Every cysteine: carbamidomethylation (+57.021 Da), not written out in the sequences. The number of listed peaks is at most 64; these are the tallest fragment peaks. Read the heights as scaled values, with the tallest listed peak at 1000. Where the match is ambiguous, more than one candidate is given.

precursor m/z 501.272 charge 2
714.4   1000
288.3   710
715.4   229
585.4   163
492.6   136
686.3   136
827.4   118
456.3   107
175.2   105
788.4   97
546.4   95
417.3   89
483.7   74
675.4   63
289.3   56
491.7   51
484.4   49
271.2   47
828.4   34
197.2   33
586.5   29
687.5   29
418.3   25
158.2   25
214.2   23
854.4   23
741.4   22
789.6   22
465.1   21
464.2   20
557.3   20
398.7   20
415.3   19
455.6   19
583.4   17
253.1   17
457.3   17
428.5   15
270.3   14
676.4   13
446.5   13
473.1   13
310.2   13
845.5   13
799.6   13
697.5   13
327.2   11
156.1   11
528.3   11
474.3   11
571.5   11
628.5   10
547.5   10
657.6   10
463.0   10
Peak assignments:
- 175.2: y1 +R
- 288.3: y2 +I
- 417.3: y3 +E
- 546.4: y4 +E
- 675.4: y5 +E
- 788.4: y6 +I
- 214.2: b2 +GR
- 456.3: b4 +IE
- 585.4: b5 +E
- 714.4: b6 +E
- 827.4: b7 +I
- 158.2: y1-17
- 271.2: y2-17
- 197.2: b2-17
- 686.3: a6
- 492.6: prec-18^2+
- 418.3: y3 iso1
- 457.3: b4 iso1
- 547.5: y4 iso1
- 586.5: b5 iso1
- 676.4: y5 iso1
- 715.4: b6 iso1
- 828.4: b7 iso1
Peptide matches:
#1 GRIEEEIR (99%)
Formula: C41H72N14O15
Share of listed intensity explained: 83%
Bond coverage: 6 of 7
Taxon: Oryza sativa
Neutral mass: 1000.529 Da

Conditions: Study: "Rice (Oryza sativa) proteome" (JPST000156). The sample is from Oryza sativa. Sample details: material: undifferentiated cultured cells; extract: tryptic digest. Proteins were subjected to digestion with trypsin. Mass spectrometer used: LTQ Orbitrap. Expect fragment mass errors of up to 0.5 m/z.